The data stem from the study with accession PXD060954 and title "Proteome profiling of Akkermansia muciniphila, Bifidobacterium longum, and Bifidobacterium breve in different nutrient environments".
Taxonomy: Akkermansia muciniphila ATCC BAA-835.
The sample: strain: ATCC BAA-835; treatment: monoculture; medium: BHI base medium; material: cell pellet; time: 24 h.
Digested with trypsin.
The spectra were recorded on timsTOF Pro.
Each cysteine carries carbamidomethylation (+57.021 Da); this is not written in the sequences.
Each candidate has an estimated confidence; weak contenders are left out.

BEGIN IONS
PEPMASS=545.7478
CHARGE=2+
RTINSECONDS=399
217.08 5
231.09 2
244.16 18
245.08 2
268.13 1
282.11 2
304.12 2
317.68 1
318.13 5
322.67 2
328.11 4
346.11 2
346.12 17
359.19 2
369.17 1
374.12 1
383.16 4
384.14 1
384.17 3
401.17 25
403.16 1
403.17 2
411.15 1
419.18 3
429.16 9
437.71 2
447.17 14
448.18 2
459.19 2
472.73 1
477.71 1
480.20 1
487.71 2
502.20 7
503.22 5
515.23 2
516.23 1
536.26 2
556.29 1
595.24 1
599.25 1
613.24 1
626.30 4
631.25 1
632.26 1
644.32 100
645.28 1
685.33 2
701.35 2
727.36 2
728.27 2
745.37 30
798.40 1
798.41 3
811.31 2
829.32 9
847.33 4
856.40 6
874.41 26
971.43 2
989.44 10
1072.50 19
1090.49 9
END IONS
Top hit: TDETPSTDPK - 0.99
Modifications: none; Elemental formula: C44H71N11O21; Theoretical neutral mass: 1089.4826 Da; Precursor error: -1.4 ppm; Share of listed intensity explained: 77%; Cleavages seen: 6 of 9; Organism: Akkermansia muciniphila; Observed mass: 1089.481 Da; Termini: one end was not made by the enzyme
What each peak is:
b2 217.08
int. ET 231.09
y2 244.16
int. DE 245.08
a3 318.13
y6++ 322.67
b3-H2O 328.11
b3 346.12
y3 359.19
int. PSTD 401.17
a4 419.18
b4-H2O 429.16
y8++ 437.71
b4 447.17
b6-H2O 613.24
y6 644.32
y7-H2O 727.36
y7 745.37
b8-H2O 829.32
b8 847.33
y8-H2O 856.40
y8 874.41
y9-H2O 971.43
y9 989.44
precursor 1090.49